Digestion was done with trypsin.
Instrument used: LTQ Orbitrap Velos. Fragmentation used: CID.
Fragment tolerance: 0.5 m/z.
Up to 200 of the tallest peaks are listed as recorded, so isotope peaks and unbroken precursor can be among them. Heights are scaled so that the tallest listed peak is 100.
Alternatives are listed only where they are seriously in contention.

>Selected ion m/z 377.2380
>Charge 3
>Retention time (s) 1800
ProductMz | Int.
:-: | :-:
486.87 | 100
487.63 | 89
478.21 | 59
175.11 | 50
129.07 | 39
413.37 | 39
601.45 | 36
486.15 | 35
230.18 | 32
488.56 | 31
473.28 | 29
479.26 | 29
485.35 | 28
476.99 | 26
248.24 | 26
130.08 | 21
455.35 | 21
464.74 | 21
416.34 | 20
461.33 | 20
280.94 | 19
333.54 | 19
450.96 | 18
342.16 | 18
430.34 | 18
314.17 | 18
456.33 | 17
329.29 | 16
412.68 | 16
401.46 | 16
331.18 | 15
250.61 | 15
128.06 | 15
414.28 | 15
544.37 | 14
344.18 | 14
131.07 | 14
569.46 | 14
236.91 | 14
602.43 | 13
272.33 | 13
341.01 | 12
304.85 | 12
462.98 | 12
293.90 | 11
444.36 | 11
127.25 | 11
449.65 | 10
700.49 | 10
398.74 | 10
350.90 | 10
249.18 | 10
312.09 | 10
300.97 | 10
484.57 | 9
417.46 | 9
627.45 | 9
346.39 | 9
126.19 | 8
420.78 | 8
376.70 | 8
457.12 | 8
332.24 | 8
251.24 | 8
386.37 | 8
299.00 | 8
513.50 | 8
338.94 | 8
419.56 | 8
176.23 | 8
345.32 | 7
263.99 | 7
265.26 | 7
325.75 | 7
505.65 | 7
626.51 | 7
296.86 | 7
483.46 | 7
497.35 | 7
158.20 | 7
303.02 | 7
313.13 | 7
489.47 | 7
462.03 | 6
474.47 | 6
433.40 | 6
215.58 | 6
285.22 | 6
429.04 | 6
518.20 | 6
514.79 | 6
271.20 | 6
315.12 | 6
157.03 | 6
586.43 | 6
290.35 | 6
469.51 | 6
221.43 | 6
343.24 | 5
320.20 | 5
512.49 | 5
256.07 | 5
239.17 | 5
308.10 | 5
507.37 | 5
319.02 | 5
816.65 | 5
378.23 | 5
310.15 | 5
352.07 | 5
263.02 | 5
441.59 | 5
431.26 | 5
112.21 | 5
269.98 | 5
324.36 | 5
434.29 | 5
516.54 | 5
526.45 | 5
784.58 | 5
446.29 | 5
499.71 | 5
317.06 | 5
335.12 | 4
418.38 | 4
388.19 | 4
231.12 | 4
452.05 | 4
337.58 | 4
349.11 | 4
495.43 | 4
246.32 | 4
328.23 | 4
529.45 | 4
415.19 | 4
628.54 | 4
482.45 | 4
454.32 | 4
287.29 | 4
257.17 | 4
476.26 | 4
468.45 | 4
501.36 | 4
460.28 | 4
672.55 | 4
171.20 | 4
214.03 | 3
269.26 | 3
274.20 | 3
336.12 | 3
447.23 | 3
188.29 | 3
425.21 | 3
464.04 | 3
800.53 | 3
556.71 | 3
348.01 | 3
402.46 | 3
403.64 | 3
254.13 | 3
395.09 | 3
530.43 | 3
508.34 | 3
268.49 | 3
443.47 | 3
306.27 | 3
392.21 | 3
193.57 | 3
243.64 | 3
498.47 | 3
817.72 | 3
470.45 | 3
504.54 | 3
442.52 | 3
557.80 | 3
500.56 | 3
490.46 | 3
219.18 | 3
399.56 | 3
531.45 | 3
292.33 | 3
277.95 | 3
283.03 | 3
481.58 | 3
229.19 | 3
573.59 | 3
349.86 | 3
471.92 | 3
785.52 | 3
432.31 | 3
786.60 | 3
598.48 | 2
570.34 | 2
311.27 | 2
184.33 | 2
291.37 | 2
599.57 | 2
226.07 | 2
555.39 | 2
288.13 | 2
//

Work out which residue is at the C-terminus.
Residue: arginine (R).

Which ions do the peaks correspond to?
175.11 → y1 +R
331.18 → y2 +R
430.34 → y3 +V
586.43 → y5 +GV
293.90 → y5++
401.46 → y8++ +GSA
473.28 → b3 +[TMT6plex]-VGS
544.37 → b4 +A
601.45 → b5 +G
700.49 → b6 +V
350.90 → b6++
478.21 → b8++ +VR
455.35 → b3-H2O
329.29 → b1 or y6++
431.26 → y3 M+1
474.47 → b3 M+1
602.43 → b5 M+1

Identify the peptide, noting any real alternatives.
[TMT6plex]-VGSAGVVRR
Confidence in the match: firm

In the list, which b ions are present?
b3, b4, b5, b6 and b8.

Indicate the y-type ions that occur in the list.
y1, y2, y3, y5 and y8.

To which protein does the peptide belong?
Small ribosomal subunit protein uS7 domain-containing protein (PECAL_2P24180, A0A8J2SCV5), residues 140 to 148.